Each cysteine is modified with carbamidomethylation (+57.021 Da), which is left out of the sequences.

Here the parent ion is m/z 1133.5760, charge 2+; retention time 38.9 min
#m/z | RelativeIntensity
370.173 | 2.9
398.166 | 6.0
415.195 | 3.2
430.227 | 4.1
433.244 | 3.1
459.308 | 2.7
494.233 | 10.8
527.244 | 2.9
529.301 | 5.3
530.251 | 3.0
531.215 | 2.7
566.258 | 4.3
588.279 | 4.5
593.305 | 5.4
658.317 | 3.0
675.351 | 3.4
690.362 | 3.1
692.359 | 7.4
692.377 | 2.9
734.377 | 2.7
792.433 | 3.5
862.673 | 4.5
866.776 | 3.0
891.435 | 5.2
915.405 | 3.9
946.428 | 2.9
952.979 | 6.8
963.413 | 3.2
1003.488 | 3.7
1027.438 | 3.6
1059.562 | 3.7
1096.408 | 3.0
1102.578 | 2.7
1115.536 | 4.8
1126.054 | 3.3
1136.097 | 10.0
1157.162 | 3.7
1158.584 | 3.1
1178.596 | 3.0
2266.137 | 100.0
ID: FITAGNASQLSDGAAAVVVM(+15.99)EAK (90%)
Monoisotopic mass: 2265.1311 Da; Precursor error: +2.8 ppm; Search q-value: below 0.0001; Taxon: Caulobacter vibrioides; Order taken from the database: F1-I2, G5-A7, S8-V17, M20-K23
Fragment ions:
494.233,y4
593.305,y5
692.359,y6
952.979,y20^2
1003.488,y21^2
433.244,b4
675.351,b7
529.301,y5-CH4SO
1158.584,y12-H2O
658.317,b7-NH3

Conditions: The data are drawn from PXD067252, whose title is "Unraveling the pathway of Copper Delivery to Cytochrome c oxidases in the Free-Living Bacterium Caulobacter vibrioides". This one is from Caulobacter vibrioides NA1000. Experimental condition: strain: NA1000; material: whole cells. Proteins were subjected to digestion with trypsin. The instrument was timsTOF Pro.